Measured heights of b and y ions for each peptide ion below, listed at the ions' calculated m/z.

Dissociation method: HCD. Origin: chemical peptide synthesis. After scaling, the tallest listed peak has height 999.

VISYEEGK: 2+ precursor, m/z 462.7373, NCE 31
147.113[160] = y1, 204.134[210] = y2, 213.160[160] = b2, 333.177[200] = y3, 462.219[240] = y4, 625.283[130] = y5, 712.315[999] = y6, 825.399[190] = y7

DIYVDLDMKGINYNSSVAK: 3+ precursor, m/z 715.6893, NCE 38
147.113[290] = y1, 159.113[30] = y3++, 218.150[460] = y2, 229.118[999] = b2, 317.218[120] = y3, 392.182[260] = b3, 404.250[130] = y4, 491.282[190] = y5, 590.820[170] = y11++, 605.325[190] = y6,
606.277[30] = b5, 656.340[100] = y12++, 713.853[40] = y13++, 768.389[170] = y7, 770.395[40] = y14++, 827.893[100] = b14++, 877.443[30] = y16++, 882.432[330] = y8, 995.516[120] = y9, 1052.537[579] = y10,
1180.632[150] = y11, 1311.673[50] = y12

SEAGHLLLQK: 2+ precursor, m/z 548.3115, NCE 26
147.113[300] = y1, 217.082[529] = b2, 275.171[180] = y2, 288.119[120] = b3, 345.140[40] = b4, 376.245[120] = y6++, 388.255[190] = y3, 404.756[180] = y7++, 411.229[20] = b8++, 440.274[999] = y8++,
475.259[30] = b9++, 482.199[160] = b5, 501.340[180] = y4, 504.795[130] = y9++, 595.283[220] = b6, 614.424[220] = y5, 708.367[300] = b7, 751.482[140] = y6, 808.504[280] = y7, 821.452[310] = b8,
879.541[450] = y8, 949.510[260] = b9

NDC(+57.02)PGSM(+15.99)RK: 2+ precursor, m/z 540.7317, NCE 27
147.113[30] = y1, 230.077[160] = b2, 303.214[10] = y2, 346.181[80] = y6++, 390.108[410] = b3, 426.197[999] = y7++, 450.249[20] = y3, 483.710[200] = y8++, 537.281[30] = y4, 594.303[60] = y5,
691.356[839] = y6, 851.386[110] = y7, 934.351[10] = b8

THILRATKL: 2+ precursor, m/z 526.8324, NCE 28
132.102[23] = y1, 239.114[840] = b2, 260.197[114] = y2, 352.198[272] = b3, 397.238[45] = b7++, 461.285[659] = b8++, 476.309[340] = y8++, 588.383[91] = y5, 621.383[45] = b5, 701.467[454] = y6,
793.468[136] = b7, 814.551[999] = y7, 921.563[45] = b8